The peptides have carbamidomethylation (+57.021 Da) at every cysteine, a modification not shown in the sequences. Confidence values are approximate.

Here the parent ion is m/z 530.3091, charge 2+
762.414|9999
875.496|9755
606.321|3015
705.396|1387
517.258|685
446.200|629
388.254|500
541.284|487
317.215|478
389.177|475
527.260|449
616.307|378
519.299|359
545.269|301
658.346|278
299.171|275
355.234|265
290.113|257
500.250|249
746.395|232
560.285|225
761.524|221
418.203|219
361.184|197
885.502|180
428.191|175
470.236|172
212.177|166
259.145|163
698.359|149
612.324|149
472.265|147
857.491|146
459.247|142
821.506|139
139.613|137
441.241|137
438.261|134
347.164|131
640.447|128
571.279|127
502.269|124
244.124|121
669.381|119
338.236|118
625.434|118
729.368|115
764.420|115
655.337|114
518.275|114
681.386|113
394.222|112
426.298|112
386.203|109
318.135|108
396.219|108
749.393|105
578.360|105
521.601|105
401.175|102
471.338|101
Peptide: AILGVSMAVAK, 99%
Modified residues: none
Theoretical neutral mass: 1058.6158 Da
Precursor mass error: -11.5 ppm
Intensity explained: 73%
Cleavages seen: 7 of 10
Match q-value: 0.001
From protein: Enolase (PDIGIT_LOCUS14994, A0A9W4XRQ3)
Protein's organism: Periconia digitata
Observed mass: 1058.604 Da
Stretches of unproven order: A1-I2, V9-K11
Marked peaks: 317.215 (y_3); 388.254 (y_4); 519.299 (y_5); 606.321 (y_6); 705.396 (y_7); 762.414 (y_8); 875.496 (y_9); 438.261 (y_9^2); 355.234 (b_4); 502.269 (y_5-17); 857.491 (y_9-18)

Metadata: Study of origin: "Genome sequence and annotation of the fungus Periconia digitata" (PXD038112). The sample material stems from Periconia digitata. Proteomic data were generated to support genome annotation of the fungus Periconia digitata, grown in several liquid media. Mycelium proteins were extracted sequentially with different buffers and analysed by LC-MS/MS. Protein cleavage by trypsin. Instrument for these spectra: timsTOF Pro.